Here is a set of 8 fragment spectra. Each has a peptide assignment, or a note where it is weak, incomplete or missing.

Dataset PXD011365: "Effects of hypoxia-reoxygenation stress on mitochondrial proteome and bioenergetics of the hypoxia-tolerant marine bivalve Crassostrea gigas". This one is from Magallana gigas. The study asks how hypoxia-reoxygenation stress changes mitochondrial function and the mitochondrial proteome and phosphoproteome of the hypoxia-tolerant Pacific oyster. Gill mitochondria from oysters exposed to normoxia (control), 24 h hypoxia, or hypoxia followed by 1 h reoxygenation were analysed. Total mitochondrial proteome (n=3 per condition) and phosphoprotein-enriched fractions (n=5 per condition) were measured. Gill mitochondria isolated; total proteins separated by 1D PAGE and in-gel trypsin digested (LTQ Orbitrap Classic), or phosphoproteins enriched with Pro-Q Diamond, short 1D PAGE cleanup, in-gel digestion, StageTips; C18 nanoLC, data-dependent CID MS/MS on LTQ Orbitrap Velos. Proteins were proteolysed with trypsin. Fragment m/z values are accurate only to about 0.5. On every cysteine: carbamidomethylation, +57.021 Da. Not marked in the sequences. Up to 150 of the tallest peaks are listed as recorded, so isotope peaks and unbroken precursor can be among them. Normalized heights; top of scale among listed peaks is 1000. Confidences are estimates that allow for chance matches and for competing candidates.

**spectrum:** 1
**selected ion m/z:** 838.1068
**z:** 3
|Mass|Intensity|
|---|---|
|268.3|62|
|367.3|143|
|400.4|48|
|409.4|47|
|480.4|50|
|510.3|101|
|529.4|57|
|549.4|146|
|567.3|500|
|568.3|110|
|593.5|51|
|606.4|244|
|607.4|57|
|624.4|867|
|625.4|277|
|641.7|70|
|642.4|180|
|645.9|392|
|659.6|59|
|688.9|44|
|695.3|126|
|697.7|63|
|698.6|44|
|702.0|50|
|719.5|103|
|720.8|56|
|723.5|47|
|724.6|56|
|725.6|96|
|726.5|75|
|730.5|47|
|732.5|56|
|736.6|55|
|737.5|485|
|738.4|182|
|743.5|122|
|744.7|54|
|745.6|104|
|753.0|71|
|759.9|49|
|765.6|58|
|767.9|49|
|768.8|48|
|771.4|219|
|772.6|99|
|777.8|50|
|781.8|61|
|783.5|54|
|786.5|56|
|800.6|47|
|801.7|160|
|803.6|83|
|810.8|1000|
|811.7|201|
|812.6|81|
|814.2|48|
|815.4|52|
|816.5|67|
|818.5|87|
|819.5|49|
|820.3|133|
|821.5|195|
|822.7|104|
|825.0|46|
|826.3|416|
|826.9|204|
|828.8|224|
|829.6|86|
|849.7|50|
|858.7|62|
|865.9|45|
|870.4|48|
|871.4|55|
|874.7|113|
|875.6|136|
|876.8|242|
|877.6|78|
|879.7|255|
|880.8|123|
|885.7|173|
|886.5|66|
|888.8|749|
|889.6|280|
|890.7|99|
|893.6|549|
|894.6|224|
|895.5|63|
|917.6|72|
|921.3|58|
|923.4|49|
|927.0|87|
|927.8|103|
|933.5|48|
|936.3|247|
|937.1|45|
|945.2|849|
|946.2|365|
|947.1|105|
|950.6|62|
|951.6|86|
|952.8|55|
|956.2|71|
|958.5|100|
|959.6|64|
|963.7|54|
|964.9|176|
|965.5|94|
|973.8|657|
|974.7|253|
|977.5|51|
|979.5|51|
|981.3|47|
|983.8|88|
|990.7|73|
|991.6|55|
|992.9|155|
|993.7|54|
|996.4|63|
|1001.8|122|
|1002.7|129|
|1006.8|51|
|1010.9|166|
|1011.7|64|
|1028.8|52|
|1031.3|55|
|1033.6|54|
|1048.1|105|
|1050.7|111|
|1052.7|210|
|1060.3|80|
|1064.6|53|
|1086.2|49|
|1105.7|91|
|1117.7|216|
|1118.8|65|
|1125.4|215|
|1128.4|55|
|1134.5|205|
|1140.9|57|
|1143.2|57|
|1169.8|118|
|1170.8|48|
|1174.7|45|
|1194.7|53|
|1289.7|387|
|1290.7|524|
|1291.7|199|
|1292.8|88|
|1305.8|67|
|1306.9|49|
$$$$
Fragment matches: 409.4 y_3, 510.3 y_4, 567.3 y_5, 624.4 y_6, 737.5 y_7, 893.6 y_9, 828.8 y_16(2+), 885.7 y_18(2+), 992.9 y_20(2+), 529.4 b_5, 642.4 b_6, 743.5 b_7, 800.6 b_8, 958.5 b_10, 1105.7 b_11, 1305.8 b_13, 810.8 b_16(2+), 888.8 b_18(2+), 945.2 b_19(2+), 973.8 b_20(2+), 1052.7 b_22(2+), 1134.5 b_23(2+), 1169.8 b_24(2+), 549.4 y_5-H2O, 606.4 y_6-H2O, 719.5 y_7-H2O, 818.5 y_8-H2O, 875.6 y_9-H2O, 801.7 b_16-H2O(2+), 879.7 b_18-H2O(2+), 1125.4 b_23-H2O(2+), 936.3 y_19(2+) or b_19-H2O(2+), 568.3 y_5 iso1, 625.4 y_6 iso1, 738.4 y_7 iso1, 744.7 b_7 iso1, 819.5 y_8-H2O iso1, 894.6 y_9 iso1, 959.6 b_10 iso1, 1306.9 b_13 iso1
First choice: LTNAELTGGTFSLSNIGVIGGTYAR
Match probability: 0.99
Calculated mass: 2511.2969 Da | Order not shown by the fragments: L1-E5, S12-L13, S14-I16, G17-V18

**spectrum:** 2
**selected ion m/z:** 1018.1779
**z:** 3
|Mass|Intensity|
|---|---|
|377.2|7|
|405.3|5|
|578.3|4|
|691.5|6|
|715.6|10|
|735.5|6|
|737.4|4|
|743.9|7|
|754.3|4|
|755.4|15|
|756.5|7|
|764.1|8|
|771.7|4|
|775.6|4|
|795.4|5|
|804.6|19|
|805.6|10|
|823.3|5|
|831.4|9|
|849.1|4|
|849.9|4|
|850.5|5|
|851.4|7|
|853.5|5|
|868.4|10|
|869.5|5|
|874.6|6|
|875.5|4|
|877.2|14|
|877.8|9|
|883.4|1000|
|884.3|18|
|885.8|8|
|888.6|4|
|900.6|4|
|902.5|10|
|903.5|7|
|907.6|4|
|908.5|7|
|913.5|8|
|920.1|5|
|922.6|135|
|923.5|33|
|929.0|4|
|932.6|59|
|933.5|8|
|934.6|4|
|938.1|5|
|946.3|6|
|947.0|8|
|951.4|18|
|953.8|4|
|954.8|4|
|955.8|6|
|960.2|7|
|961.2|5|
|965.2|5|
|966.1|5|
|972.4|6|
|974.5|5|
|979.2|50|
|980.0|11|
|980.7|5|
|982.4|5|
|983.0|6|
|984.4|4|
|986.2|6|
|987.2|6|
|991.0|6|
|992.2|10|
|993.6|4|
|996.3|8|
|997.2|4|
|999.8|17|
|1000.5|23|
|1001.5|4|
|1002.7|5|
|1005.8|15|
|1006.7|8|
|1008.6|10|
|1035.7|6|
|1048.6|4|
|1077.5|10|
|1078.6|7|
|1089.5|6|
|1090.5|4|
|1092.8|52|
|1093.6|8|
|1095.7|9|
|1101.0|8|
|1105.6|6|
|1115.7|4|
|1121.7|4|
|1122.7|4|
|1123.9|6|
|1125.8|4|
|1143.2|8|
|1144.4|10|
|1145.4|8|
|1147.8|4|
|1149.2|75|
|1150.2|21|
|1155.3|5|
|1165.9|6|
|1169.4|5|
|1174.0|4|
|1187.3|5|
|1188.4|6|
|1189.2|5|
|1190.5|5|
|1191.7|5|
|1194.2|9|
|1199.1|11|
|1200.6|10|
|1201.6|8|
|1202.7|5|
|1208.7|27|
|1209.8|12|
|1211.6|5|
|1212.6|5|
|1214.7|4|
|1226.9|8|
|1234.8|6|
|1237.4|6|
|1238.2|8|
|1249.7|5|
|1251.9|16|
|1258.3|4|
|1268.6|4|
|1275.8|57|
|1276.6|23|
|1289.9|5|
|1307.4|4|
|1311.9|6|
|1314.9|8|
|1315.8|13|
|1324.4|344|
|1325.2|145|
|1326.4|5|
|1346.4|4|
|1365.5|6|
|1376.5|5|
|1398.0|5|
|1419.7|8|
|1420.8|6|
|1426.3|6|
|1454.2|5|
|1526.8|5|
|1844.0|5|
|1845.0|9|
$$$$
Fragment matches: 922.6 y_19(2+), 979.2 y_20(2+), 1092.8 y_22(2+), 1149.2 y_23(2+), 1275.8 y_26(2+), 1324.4 y_27(2+), 883.4 y_27(3+), 932.6 y_28(3+), 1208.7 b_12, 1209.8 b_12 iso1
First choice: EAGFPPGVINIIPGYGPTAGGAIASHMDVDK isolated at M+1
Match probability: 0.40
Other contenders: EAGFPPGVIN[+0.9840]IIPGYGPTAGGAIASHMDVDK 0.10

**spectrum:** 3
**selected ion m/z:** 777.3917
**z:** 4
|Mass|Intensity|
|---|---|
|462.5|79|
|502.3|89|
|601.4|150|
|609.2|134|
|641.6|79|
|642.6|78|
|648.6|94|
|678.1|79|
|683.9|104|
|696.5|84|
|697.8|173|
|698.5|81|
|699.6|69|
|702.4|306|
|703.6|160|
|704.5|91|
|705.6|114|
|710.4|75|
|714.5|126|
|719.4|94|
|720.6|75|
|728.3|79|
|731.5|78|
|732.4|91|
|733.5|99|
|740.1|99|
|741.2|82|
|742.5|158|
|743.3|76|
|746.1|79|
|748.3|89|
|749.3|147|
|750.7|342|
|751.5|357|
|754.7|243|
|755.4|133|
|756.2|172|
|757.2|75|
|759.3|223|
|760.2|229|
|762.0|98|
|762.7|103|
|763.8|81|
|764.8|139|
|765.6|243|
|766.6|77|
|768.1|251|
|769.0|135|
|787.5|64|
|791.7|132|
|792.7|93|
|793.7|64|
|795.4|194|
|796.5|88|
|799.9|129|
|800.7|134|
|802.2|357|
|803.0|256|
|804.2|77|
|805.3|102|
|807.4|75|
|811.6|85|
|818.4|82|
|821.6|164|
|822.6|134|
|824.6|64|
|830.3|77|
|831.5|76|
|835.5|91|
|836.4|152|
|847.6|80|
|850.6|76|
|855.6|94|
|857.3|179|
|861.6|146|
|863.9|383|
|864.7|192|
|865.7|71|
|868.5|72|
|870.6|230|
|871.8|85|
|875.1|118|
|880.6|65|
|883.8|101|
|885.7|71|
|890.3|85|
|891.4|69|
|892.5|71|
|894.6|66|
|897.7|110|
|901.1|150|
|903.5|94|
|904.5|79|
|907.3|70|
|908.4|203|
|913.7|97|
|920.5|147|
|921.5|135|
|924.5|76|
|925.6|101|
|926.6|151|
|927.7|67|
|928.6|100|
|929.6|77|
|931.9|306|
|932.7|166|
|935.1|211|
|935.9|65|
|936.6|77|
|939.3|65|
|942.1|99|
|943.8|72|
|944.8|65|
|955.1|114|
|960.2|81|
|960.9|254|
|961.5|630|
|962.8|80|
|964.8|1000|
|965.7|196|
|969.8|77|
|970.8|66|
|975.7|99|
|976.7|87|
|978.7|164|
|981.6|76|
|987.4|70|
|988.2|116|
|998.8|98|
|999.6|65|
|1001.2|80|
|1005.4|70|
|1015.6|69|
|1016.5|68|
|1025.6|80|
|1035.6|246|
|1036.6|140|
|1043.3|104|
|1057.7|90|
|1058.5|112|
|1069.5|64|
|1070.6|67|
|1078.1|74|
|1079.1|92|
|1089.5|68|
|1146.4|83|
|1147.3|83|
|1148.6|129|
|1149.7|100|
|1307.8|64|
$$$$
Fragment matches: 601.4 y_5, 702.4 y_6, 1057.7 y_9, 799.9 y_14(2+), 931.9 y_23(3+), 975.7 b_16(2+), 703.6 y_6 iso1
First choice: AELEKDYMIDWITNQVVQNITPDLEK isolated at M+1
Match probability: 0.30

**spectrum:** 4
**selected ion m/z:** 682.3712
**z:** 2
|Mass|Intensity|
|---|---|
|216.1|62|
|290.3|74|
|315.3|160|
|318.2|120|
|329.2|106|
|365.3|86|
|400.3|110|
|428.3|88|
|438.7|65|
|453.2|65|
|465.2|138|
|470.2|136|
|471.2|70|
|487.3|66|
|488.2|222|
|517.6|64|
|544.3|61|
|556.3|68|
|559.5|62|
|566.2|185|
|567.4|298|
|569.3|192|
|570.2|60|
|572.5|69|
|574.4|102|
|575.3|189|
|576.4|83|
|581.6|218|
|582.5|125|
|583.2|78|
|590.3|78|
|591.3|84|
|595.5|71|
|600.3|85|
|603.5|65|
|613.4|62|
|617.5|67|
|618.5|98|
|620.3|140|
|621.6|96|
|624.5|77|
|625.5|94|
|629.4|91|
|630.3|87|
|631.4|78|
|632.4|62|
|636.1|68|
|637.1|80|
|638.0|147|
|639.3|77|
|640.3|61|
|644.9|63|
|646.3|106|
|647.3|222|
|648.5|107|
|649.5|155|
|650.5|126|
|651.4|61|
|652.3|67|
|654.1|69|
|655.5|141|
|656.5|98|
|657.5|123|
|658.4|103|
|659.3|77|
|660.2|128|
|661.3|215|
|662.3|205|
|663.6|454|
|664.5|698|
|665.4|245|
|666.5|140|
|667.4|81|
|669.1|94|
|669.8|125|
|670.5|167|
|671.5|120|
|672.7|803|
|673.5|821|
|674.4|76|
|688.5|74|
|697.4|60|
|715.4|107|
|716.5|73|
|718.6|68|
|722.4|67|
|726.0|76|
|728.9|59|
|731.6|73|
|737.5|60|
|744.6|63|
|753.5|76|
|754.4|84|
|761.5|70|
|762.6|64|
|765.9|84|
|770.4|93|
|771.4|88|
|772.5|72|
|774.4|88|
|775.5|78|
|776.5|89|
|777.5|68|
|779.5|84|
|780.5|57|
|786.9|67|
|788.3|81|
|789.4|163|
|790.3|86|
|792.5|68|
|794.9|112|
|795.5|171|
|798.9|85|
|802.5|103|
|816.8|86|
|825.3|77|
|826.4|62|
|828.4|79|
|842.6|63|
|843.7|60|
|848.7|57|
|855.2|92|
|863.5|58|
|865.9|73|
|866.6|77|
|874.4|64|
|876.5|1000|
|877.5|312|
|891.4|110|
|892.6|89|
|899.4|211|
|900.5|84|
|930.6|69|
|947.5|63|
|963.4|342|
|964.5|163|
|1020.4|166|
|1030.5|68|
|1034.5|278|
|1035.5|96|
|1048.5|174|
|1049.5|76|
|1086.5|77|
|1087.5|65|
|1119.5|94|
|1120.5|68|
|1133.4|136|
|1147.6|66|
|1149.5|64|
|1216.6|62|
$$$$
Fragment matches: 315.3 y_3, 428.3 y_4, 575.3 y_5, 688.5 y_6, 789.4 y_7, 876.5 y_8, 963.4 y_9, 1034.5 y_10, 1147.6 y_11, 216.1 b_2, 329.2 b_3, 400.3 b_4, 487.3 b_5, 788.3 b_8, 1048.5 b_10, 1216.6 b_12, 470.2 b_5-NH3, 556.3 b_6-H2O, 770.4 b_8-H2O, 1030.5 b_10-H2O, 574.4 y_11(2+) or b_6, 672.7 precursor-H2O(2+), 576.4 y_5 iso1, 790.3 y_7 iso1, 877.5 y_8 iso1, 964.5 y_9 iso1, 1035.5 y_10 iso1, 1049.5 b_10 iso1
First choice: TNIASSTIM[+15.9949]IPAK isolated at M+1
Match probability: 0.99
Calculated mass: 1361.7225 Da | Order not shown by the fragments: T1-N2, P11-A12

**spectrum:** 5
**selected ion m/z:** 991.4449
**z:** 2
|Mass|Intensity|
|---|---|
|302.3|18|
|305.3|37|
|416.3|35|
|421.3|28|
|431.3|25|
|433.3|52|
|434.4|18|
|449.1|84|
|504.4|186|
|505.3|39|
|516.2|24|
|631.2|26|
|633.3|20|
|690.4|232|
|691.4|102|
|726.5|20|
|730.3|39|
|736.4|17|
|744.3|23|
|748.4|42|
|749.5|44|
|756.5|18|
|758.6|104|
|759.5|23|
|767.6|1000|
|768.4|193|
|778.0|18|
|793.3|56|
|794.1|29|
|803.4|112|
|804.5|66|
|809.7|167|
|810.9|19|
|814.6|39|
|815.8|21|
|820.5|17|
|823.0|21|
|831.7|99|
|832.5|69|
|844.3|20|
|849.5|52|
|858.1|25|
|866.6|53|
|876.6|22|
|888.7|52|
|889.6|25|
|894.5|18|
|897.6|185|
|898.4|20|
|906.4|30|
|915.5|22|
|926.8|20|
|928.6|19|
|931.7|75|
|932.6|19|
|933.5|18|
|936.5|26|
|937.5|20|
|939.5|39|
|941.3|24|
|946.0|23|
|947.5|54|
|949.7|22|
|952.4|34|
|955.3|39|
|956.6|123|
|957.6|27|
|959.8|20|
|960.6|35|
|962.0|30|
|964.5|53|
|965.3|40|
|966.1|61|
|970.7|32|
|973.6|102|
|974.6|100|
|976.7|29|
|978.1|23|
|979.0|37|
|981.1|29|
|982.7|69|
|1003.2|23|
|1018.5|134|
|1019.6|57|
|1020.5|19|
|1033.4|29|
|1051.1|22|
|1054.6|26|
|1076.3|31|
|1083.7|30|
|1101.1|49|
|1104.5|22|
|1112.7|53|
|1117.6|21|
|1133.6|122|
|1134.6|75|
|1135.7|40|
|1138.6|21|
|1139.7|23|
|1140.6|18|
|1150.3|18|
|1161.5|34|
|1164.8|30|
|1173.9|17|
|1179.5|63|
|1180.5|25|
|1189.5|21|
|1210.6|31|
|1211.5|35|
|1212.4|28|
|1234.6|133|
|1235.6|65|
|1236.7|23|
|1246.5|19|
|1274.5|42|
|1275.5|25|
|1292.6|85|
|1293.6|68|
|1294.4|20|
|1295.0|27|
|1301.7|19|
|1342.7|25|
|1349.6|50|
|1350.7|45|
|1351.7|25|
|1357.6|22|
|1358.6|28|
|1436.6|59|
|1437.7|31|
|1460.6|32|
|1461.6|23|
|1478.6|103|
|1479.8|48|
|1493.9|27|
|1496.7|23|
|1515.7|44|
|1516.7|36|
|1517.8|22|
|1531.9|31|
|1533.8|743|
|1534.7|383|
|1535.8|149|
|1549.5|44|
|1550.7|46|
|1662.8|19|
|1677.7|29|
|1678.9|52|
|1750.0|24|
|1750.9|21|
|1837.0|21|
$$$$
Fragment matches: 305.3 y_3, 433.3 y_4, 504.4 y_5, 690.4 y_6, 803.4 y_7, 931.7 y_8, 1018.5 y_9, 1133.6 y_10, 1234.6 y_11, 1349.6 y_12, 1436.6 y_13, 1533.8 y_14, 767.6 y_14(2+), 831.7 y_15(2+), 897.6 y_16(2+), 449.1 b_4, 748.4 b_7, 849.5 b_8, 964.5 b_9, 1179.5 b_11, 1292.6 b_12, 1478.6 b_13, 1677.7 b_15, 1515.7 y_14-H2O, 758.6 y_14-H2O(2+), 730.3 b_7-H2O, 1033.4 b_10-H2O, 1161.5 b_11-H2O, 1274.5 b_12-H2O, 1460.6 b_13-H2O, 421.3 a_4, 434.4 y_4 iso1, 505.3 y_5 iso1, 691.4 y_6 iso1, 804.5 y_7 iso1, 932.6 y_8 iso1, 1019.6 y_9 iso1, 1134.6 y_10 iso1, 1180.5 b_11 iso1, 1235.6 y_11 iso1, 1293.6 b_12 iso1, 1350.7 y_12 iso1, 1437.7 y_13 iso1, 1479.8 b_13 iso1, 1534.7 y_14 iso1
First choice: TSMEPSDTN[+0.9840]SQLWAQASK
Match probability: 0.98
Calculated mass: 1980.8735 Da | Protein match: NADPH:adrenodoxin oxidoreductase, mitochondrial (CGI_10019176, K1QKS3) | Residues: 273-290 | Order not shown by the fragments: T1-S2, A16-K18

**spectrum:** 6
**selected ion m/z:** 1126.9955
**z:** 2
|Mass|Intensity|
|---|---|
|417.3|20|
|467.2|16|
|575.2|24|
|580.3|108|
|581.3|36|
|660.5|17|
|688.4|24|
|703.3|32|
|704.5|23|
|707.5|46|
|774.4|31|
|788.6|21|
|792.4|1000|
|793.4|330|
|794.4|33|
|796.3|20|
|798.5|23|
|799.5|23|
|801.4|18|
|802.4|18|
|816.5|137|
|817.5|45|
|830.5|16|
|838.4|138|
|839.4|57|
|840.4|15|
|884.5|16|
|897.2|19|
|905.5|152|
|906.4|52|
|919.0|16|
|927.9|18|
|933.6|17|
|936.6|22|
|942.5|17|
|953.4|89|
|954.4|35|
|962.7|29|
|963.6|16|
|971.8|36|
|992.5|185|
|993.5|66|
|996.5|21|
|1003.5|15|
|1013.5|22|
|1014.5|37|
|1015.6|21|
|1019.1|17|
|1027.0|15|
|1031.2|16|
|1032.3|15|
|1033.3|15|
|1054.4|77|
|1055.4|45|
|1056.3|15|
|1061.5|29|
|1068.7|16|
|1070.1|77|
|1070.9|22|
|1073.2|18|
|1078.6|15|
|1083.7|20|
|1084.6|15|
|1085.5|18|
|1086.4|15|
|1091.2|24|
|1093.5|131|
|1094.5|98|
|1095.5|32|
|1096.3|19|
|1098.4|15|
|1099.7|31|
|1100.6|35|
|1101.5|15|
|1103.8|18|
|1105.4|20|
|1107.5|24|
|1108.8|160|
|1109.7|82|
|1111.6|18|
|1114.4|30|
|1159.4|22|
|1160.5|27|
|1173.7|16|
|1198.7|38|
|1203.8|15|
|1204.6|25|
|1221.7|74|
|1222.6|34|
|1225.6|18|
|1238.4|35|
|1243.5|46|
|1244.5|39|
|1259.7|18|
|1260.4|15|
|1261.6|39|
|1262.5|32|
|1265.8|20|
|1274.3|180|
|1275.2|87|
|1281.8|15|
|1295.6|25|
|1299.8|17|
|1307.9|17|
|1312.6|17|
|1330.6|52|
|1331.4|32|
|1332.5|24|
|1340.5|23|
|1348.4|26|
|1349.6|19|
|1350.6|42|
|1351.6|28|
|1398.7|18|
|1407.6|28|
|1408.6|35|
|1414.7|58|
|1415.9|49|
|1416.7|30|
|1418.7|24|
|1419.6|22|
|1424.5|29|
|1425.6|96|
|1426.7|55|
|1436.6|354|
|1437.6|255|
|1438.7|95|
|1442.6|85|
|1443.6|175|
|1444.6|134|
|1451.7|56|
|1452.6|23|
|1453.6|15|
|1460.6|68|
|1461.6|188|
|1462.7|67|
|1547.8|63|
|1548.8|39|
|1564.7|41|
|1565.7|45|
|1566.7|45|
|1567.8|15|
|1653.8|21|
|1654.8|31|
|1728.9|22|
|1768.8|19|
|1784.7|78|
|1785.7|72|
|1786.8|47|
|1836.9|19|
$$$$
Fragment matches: 417.3 y_3, 580.3 y_4, 792.4 y_6, 905.5 y_7, 992.5 y_8, 1093.5 y_9, 1221.7 y_10, 1350.6 y_11, 1451.7 y_12, 1653.8 y_14, 1160.5 b_10, 1261.6 b_11, 1348.4 b_12, 1461.6 b_13, 1204.6 y_10-NH3, 1243.5 b_11-H2O, 1443.6 b_13-H2O, 581.3 y_4 iso1, 793.4 y_6 iso1, 906.4 y_7 iso1, 993.5 y_8 iso1, 1094.5 y_9 iso1, 1222.6 y_10 iso1, 1262.5 b_11 iso1, 1349.6 b_12 iso1, 1351.6 y_11 iso1, 1444.6 b_13-H2O iso1, 1452.6 y_12 iso1, 1462.7 b_13 iso1
First choice: FYSSN[+0.9840]SDTEQTSLPDYIER
Match probability: 0.85
Calculated mass: 2251.9757 Da | Order not shown by the fragments: F1-N5, S6-D7, P14-D15, I17-R19

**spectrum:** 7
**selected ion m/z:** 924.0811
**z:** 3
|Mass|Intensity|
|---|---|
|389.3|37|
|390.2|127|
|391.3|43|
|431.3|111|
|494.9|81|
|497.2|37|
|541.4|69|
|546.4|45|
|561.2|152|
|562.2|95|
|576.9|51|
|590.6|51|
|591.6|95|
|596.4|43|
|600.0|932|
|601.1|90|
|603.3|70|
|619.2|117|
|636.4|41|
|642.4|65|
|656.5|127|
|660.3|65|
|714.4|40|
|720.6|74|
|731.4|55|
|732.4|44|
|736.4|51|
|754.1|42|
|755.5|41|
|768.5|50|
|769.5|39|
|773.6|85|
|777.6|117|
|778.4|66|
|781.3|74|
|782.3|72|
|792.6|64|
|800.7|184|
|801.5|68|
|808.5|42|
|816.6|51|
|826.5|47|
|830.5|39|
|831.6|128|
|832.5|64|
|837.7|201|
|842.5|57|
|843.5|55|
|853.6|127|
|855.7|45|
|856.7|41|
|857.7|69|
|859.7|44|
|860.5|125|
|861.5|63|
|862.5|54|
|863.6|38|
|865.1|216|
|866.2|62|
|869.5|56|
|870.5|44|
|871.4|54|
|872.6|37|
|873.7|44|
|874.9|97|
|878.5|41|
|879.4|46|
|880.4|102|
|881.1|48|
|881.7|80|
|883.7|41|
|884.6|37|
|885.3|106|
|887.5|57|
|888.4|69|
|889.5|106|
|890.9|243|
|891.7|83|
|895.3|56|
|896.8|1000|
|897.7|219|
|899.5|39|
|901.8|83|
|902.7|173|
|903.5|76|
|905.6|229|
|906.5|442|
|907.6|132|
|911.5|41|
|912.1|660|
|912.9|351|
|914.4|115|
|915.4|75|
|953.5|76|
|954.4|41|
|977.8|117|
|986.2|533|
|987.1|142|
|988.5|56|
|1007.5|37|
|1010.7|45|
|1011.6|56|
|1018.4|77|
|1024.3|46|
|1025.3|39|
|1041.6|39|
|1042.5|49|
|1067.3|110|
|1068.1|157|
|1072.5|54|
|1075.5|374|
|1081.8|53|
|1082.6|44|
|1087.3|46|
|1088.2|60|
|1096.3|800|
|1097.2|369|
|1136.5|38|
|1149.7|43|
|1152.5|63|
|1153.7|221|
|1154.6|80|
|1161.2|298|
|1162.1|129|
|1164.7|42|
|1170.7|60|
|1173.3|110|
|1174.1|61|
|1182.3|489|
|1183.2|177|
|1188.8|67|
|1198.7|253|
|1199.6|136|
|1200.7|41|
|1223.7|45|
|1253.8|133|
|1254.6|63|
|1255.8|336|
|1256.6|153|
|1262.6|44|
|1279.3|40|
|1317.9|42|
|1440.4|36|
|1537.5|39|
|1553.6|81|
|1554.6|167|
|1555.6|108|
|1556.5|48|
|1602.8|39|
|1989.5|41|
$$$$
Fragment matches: 431.3 y_4, 546.4 y_5, 603.3 y_6, 731.4 y_7, 860.5 y_8, 988.5 y_9, 494.9 y_9(2+), 600.0 y_11(2+), 656.5 y_12(2+), 800.7 y_14(2+), 865.1 y_15(2+), 986.2 y_17(2+), 1096.3 y_19(2+), 1153.7 y_20(2+), 1182.3 y_21(2+), 1255.8 y_22(2+), 837.7 y_22(3+), 891.7 b_15(2+), 1262.6 b_22(2+), 1173.3 y_21-H2O(2+), 390.2 b_3-NH3, 561.2 b_5-H2O, 619.2 b_6-NH3, 895.3 b_8-H2O, 1024.3 b_9-NH3, 1553.6 b_13-H2O, 777.6 b_13-H2O(2+), 1161.2 b_20-H2O(2+), 1253.8 b_22-H2O(2+), 885.3 a_8, 1075.5 b_18-H2O(2+) or b_18-NH3(2+), 1198.7 y_11 or b_21(2+), 391.3 b_3-NH3 iso1, 861.5 y_8 iso1
First choice: QMM[+15.9949]GDGYNQECQIPLKEQGDGQKV isolated at M+1
Match probability: 0.75
Other contenders: QM[+15.9949]MGDGYNQECQIPLKEQGDGQKV isolated at M+1 0.20

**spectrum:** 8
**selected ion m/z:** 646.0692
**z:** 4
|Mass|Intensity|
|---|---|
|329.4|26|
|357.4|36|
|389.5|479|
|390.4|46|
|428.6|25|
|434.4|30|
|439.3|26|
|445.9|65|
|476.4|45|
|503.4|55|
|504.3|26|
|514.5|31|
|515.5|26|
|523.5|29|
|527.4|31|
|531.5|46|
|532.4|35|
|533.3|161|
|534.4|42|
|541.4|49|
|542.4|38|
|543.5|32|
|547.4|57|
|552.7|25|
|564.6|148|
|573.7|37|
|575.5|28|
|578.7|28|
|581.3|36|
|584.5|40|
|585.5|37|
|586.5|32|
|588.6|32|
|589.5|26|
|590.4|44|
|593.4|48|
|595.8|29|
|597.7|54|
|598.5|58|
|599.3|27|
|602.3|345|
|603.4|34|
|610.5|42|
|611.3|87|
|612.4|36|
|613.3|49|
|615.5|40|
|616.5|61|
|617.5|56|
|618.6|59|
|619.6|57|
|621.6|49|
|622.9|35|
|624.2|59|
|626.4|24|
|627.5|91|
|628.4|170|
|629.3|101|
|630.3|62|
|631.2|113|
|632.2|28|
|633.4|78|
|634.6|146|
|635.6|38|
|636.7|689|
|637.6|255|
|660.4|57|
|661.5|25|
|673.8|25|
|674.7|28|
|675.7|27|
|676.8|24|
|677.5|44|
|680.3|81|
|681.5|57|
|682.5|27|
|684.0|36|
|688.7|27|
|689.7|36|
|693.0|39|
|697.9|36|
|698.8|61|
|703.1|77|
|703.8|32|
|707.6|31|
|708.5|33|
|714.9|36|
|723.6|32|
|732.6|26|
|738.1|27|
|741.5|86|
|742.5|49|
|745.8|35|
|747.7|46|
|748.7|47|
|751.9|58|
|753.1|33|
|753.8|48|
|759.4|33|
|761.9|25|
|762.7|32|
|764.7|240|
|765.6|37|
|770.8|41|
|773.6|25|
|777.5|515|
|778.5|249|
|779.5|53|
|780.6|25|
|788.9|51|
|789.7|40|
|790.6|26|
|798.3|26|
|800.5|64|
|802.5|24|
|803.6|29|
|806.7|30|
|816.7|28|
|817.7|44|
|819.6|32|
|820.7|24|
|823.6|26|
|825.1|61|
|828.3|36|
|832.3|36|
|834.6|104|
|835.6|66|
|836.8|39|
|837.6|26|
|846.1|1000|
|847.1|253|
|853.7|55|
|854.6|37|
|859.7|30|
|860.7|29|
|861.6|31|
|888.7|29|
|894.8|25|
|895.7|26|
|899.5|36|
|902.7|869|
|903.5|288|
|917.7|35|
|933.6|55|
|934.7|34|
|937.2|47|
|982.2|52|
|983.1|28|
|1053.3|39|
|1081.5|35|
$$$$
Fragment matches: 533.3 y_5, 680.3 y_6, 777.5 y_7, 389.5 y_7(2+), 846.1 b_14(2+), 564.6 b_14(3+), 902.7 b_15(2+), 602.3 b_15(3+), 634.6 b_16(3+), 534.4 y_5 iso1, 778.5 y_7 iso1
First choice: SIDDETRHTEPFVYLPFGFGPR isolated at M+1
Match probability: 0.90
Calculated mass: 2579.2445 Da | Order not shown by the fragments: S1-Y14, G18-R22